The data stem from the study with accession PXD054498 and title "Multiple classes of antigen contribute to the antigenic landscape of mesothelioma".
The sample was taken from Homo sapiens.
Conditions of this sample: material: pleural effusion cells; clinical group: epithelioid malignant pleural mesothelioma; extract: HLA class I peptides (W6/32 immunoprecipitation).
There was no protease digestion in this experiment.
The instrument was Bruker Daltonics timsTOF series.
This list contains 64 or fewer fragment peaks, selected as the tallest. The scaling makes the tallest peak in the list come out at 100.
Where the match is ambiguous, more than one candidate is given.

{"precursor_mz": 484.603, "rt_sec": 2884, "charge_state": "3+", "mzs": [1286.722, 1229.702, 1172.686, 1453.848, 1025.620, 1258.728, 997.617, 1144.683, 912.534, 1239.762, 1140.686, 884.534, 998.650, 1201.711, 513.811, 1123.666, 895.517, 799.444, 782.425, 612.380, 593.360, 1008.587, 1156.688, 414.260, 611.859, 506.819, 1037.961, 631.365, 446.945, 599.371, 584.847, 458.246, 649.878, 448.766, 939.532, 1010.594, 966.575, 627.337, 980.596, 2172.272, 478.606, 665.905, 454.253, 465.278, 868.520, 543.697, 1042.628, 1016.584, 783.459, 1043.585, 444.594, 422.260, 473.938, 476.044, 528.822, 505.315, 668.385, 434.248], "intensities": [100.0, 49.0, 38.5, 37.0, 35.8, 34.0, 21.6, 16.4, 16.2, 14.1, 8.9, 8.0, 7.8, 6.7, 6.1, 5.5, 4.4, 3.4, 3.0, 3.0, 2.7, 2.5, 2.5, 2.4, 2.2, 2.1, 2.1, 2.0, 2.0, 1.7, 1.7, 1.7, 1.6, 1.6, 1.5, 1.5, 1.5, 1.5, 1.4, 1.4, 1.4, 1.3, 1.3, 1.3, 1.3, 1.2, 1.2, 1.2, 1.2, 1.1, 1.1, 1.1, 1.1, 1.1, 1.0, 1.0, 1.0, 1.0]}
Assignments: 799.444 = b7; 912.534 = b8 +L; 1025.620 = b9 +I; 1172.686 = b10 +F; 1229.702 = b11 +G; 1286.722 = b12 +G; 782.425 = b7-NH3; 895.517 = b8-NH3; 1008.587 = b9-NH3; 884.534 = a8; 997.617 = a9; 1144.683 = a10; 1201.711 = a11; 1258.728 = a12; 478.606 = precursor-H2O 3+
Plausible peptides: {"SRNLRTALIFGGF": 0.95}
Formula: C66H106N20O17 | Theoretical neutral mass: 1450.8045 Da | Share of listed intensity explained: 71% | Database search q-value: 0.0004 | Protein: Small integral membrane protein 20 (SMIM20, Q8N5G0) | Position in protein: 2-14 | Observed mass: 1450.787 Da